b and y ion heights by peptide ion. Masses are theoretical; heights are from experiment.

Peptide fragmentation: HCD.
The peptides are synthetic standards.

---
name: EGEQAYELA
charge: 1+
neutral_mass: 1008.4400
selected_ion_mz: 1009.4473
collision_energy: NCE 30
ms2:
- [187.07, 41, "b(2)"]
- [203.14, 16, "y(2)"]
- [316.11, 43, "b(3)"]
- [444.17, 29, "b(4)"]
- [515.21, 100, "b(5)"]
- [678.27, 53, "b(6)"]
- [807.32, 29, "b(7)"]

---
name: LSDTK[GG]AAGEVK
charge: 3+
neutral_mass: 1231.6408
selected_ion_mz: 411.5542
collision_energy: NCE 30
ms2:
- [147.11, 32, "y(1)"]
- [201.12, 23, "b(2)"]
- [246.18, 53, "y(2)"]
- [316.15, 5, "b(3)"]
- [375.22, 3, "y(3)"]
- [408.73, 8, "y(7)^2+"]
- [417.20, 7, "b(4)"]
- [432.25, 45, "y(4)"]
- [459.26, 18, "y(8)^2+"]
- [503.28, 75, "y(5)"]
- [516.77, 4, "y(9)^2+"]
- [560.29, 10, "y(10)^2+"]
- [574.32, 100, "y(6)"]
- [730.37, 2, "b(6)"]
- [816.46, 17, "y(7)"]
- [917.51, 4, "y(8)"]

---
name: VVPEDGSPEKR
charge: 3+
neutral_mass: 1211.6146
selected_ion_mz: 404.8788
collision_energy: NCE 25
ms2:
- [175.12, 2, "y(1)"]
- [199.14, 12, "b(2)"]
- [265.16, 2, "y(4)^2+"]
- [303.21, 6, "y(2)"]
- [337.19, 2, "y(6)^2+"]
- [394.70, 4, "y(7)^2+"]
- [459.22, 6, "y(8)^2+"]
- [507.75, 100, "y(9)^2+"]
- [529.31, 5, "y(4)"]
- [557.28, 1, "y(10)^2+"]
- [673.36, 5, "y(6)"]
- [788.39, 12, "y(7)"]
- [917.43, 6, "y(8)"]

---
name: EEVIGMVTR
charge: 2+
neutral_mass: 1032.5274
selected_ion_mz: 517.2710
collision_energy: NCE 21
ms2:
- [175.12, 3, "y(1)"]
- [259.09, 22, "b(2)"]
- [276.17, 8, "y(2)"]
- [338.69, 11, "y(6)^2+"]
- [358.16, 18, "b(3)"]
- [375.24, 20, "y(3)"]
- [388.23, 8, "y(7)^2+"]
- [471.24, 5, "b(4)"]
- [506.28, 12, "y(4)"]
- [563.30, 100, "y(5)"]
- [676.38, 45, "y(6)"]
- [758.38, 1, "b(7)"]
- [775.45, 22, "y(7)"]

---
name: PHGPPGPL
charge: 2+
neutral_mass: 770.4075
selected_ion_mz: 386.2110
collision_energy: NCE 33
ms2:
- [132.10, 5, "y(1)"]
- [229.15, 56, "y(2)"]
- [235.12, 24, "b(2)"]
- [243.63, 2, "b(5)^2+"]
- [272.14, 4, "b(6)^2+"]
- [286.18, 7, "y(3)"]
- [292.14, 9, "b(3)"]
- [320.66, 1, "b(7)^2+"]
- [383.23, 4, "y(4)"]
- [389.19, 6, "b(4)"]
- [480.28, 4, "y(5)"]
- [486.25, 6, "b(5)"]
- [543.27, 100, "b(6)"]

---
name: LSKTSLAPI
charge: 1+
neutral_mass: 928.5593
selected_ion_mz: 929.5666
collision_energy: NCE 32
ms2:
- [201.12, 5, "b(2)"]
- [229.15, 29, "y(2)"]
- [300.19, 5, "y(3)"]
- [329.22, 13, "b(3)"]
- [430.27, 22, "b(4)"]
- [517.30, 18, "b(5)"]
- [630.38, 30, "b(6)"]
- [701.42, 100, "b(7)"]
- [729.45, 5, "y(7)"]
- [798.47, 3, "b(8)"]

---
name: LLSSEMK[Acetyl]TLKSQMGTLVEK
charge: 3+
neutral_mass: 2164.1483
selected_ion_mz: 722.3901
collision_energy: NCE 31
ms2:
- [147.11, 17, "y(1)"]
- [227.18, 36, "b(2)"]
- [276.16, 18, "y(2)"]
- [314.21, 5, "b(3)"]
- [375.22, 19, "y(3)"]
- [488.31, 6, "y(4)"]
- [560.81, 5, "y(10)^2+"]
- [646.38, 12, "y(6)"]
- [667.87, 5, "y(12)^2+"]
- [752.92, 15, "y(13)^2+"]
- [777.42, 12, "y(7)"]
- [818.44, 17, "y(14)^2+"]
- [882.97, 12, "y(15)^2+"]
- [905.48, 6, "y(8)"]
- [926.48, 21, "y(16)^2+"]
- [970.00, 100, "y(17)^2+"]
- [992.51, 27, "y(9)"]
- [1026.54, 17, "y(18)^2+"]
- [1120.60, 14, "y(10)"]
- [1233.69, 8, "y(11)"]
- [1334.73, 13, "y(12)"]
- [1504.84, 2, "y(13)"]

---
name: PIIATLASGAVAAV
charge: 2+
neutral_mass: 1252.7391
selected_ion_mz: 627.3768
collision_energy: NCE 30
ms2:
- [118.09, 21, "y(1)"]
- [189.12, 52, "y(2)"]
- [211.14, 18, "b(2)"]
- [260.16, 12, "y(3)"]
- [324.23, 8, "b(3)"]
- [395.27, 7, "b(4)"]
- [496.31, 13, "b(5)"]
- [609.40, 8, "b(6)"]
- [680.43, 14, "b(7)"]
- [767.47, 6, "b(8)"]
- [824.49, 25, "b(9)"]
- [895.52, 100, "b(10)"]
- [994.59, 17, "b(11)"]

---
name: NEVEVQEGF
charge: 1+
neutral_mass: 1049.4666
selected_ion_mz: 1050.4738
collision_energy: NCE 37
ms2:
- [166.09, 13, "y(1)"]
- [223.11, 14, "y(2)"]
- [244.09, 100, "b(2)"]
- [343.16, 63, "b(3)"]
- [472.20, 22, "b(4)"]
- [571.27, 2, "b(5)"]

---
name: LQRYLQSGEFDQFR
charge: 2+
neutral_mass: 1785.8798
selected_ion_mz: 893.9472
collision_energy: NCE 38
ms2:
- [175.12, 46, "y(1)"]
- [242.15, 26, "b(2)"]
- [322.19, 10, "y(2)"]
- [398.25, 22, "b(3)"]
- [450.25, 100, "y(3)"]
- [538.28, 2, "b(9)^2+"]
- [561.31, 7, "b(4)"]
- [565.27, 6, "y(4)"]
- [669.33, 1, "b(11)^2+"]
- [674.40, 11, "b(5)"]
- [712.34, 17, "y(5)"]
- [773.38, 6, "y(12)^2+"]
- [802.46, 15, "b(6)"]
- [837.41, 3, "y(13)^2+"]
- [841.38, 3, "y(6)"]
- [889.49, 5, "b(7)"]
- [898.41, 15, "y(7)"]
- [946.51, 6, "b(8)"]
- [985.44, 28, "y(8)"]
- [1075.55, 26, "b(9)"]
- [1113.50, 20, "y(9)"]
- [1222.62, 4, "b(10)"]
- [1226.58, 22, "y(10)"]
- [1337.65, 59, "b(11)"]
- [1389.64, 22, "y(11)"]
- [1465.71, 5, "b(12)"]
- [1612.78, 3, "b(13)"]

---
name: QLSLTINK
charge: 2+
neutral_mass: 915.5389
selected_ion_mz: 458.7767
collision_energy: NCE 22
ms2:
- [147.11, 11, "y(1)"]
- [242.15, 22, "b(2)"]
- [261.16, 29, "y(2)"]
- [294.69, 3, "y(5)^2+"]
- [338.21, 21, "y(6)^2+"]
- [374.24, 26, "y(3)"]
- [442.27, 2, "b(4)"]
- [475.29, 100, "y(4)"]
- [588.37, 23, "y(5)"]
- [675.40, 100, "y(6)"]
- [788.49, 7, "y(7)"]

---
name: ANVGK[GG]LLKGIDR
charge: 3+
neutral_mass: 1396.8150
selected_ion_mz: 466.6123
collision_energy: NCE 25
ms2:
- [175.12, 4, "y(1)"]
- [186.09, 32, "b(2)"]
- [285.16, 4, "b(3)"]
- [294.68, 4, "y(5)^2+"]
- [351.22, 2, "y(6)^2+"]
- [407.76, 3, "y(7)^2+"]
- [460.25, 12, "y(4)"]
- [528.83, 9, "y(8)^2+"]
- [557.34, 100, "y(9)^2+"]
- [588.35, 4, "y(5)"]
- [606.87, 84, "y(10)^2+"]
- [612.36, 2, "b(11)^2+"]
- [663.90, 17, "y(11)^2+"]
- [701.43, 2, "y(6)"]
- [810.48, 2, "b(7)"]
- [814.51, 3, "y(7)"]

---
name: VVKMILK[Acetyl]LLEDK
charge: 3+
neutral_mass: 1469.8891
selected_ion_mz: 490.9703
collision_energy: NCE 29
ms2:
- [147.11, 13, "y(1)"]
- [199.14, 15, "b(2)"]
- [252.64, 4, "y(4)^2+"]
- [262.14, 48, "y(2)"]
- [309.18, 6, "y(5)^2+"]
- [327.24, 6, "b(3)"]
- [391.18, 31, "y(3)"]
- [394.23, 8, "y(6)^2+"]
- [427.78, 10, "b(7)^2+"]
- [450.77, 9, "y(7)^2+"]
- [458.28, 15, "b(4)"]
- [504.27, 77, "y(4)"]
- [571.36, 32, "b(5)"]
- [605.39, 2, "b(10)^2+"]
- [617.35, 100, "y(5)"]
- [636.88, 99, "y(10)^2+"]
- [684.45, 27, "b(6)"]
- [686.42, 36, "y(11)^2+"]
- [787.46, 50, "y(6)"]
- [854.55, 19, "b(7)"]
- [900.54, 21, "y(7)"]
- [967.64, 7, "b(8)"]
- [1013.62, 21, "y(8)"]
- [1144.66, 26, "y(9)"]